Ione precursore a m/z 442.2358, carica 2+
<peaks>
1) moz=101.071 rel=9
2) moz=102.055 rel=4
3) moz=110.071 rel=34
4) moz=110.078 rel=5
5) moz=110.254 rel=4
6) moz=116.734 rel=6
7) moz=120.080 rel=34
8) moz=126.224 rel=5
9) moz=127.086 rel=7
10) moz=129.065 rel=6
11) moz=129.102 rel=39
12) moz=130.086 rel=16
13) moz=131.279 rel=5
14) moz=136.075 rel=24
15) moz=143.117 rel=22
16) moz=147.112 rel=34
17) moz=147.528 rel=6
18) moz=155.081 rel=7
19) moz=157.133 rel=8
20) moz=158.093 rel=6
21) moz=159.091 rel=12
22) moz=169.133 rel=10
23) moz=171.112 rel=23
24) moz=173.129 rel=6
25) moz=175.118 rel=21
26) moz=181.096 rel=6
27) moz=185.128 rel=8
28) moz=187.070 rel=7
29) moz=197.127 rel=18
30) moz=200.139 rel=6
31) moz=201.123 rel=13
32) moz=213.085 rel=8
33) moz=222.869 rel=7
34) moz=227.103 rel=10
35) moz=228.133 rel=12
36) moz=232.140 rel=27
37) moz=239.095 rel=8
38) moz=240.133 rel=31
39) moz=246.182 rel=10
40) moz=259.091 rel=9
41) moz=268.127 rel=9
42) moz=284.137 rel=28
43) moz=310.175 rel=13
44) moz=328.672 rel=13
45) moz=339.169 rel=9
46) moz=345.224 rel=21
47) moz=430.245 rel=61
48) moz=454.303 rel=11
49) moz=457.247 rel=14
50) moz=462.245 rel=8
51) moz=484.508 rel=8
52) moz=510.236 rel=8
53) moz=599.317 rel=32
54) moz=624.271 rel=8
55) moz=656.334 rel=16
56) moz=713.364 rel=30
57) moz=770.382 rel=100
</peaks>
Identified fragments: 147.112 [y1], 430.245 [y3], 656.334 [y5], 328.672 [y5++], 713.364 [y6], 770.382 [y7], 171.112 [b2], 228.133 [b3], 129.102 [y1-H2O], 130.086 [y1-NH3], 143.117 [a2], 200.139 [a3], 510.236 [PEPW internal], 102.055 [imm. E], 159.091 [imm. W]
Sequences that fit:
#1 LGGPEPWK [secure]
Precursor error: -3.3 ppm | Share of listed intensity explained: 43% | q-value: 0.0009 | Neutral mass: 882.457 Da

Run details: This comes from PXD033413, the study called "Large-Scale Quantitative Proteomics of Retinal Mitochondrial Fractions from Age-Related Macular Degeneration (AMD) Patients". Sample source (organism): Homo sapiens. Sample details: material: retinal pigment epithelium, organelle-enriched fraction; clinical group: no AMD (Minnesota Grading System stage 1). Proteolytic enzyme: trypsin. Recorded on Orbitrap Fusion Lumos.